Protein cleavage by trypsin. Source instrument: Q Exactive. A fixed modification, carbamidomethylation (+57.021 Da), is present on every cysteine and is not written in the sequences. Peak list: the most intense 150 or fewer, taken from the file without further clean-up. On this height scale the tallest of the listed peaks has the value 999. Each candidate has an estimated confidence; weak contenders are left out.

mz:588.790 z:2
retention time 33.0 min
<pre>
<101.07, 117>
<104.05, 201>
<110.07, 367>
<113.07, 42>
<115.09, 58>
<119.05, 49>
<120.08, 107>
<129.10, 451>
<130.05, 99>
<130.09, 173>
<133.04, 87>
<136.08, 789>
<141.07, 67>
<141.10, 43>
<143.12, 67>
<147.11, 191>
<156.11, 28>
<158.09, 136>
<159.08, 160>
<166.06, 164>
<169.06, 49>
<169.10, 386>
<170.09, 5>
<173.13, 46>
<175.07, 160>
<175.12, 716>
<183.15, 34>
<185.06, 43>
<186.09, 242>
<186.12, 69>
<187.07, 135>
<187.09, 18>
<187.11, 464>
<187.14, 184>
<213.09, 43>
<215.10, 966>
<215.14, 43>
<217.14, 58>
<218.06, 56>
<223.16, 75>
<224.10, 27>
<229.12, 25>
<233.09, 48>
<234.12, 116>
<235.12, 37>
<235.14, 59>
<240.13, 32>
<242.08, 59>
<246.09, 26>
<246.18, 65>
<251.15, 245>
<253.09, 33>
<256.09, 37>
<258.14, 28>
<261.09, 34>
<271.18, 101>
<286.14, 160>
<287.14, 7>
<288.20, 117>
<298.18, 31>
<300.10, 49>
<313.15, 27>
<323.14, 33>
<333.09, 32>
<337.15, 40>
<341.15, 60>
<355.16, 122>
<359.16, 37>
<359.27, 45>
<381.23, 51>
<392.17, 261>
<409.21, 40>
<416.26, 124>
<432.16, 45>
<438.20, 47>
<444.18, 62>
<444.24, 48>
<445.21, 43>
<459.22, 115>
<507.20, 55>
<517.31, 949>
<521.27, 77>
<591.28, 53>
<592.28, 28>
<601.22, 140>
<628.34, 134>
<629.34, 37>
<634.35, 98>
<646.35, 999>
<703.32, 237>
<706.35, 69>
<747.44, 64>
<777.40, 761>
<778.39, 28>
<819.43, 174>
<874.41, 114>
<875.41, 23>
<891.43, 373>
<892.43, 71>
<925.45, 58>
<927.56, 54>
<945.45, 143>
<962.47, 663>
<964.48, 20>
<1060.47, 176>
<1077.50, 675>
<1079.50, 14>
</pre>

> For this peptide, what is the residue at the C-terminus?
It is arginine (R).

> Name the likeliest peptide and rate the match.
1. VDANMETQLR: confident

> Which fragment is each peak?
- imm Q, 101.07
- imm M, 104.05
- y(1)-NH3, 158.09
- int(DA-CO), 159.08
- y(1), 175.12
- int(AN), 186.09
- int(DA), 187.07
- int(AN) 13C, 187.09
- a(2), 187.11
- b(2), 215.10
- int(ME-CO), 233.09
- int(NM), 246.09
- a(3), 258.14
- int(ME), 261.09
- y(2)-NH3, 271.18
- b(3), 286.14
- b(3) 13C, 287.14
- y(2), 288.20
- int(ETQ-H2O), 341.15
- int(ETQ), 359.16
- y(3), 416.26
- int(DANM), 432.16
- y(4), 517.31
- y(5)-H2O, 628.34
- y(5), 646.35
- y(6), 777.40
- y(7)-NH3, 874.41
- y(7)-NH3 13C, 875.41
- y(7), 891.43
- y(7) 13C, 892.43
- y(8)-NH3, 945.45
- y(8), 962.47
- y(9)-NH3, 1060.47
- y(9), 1077.50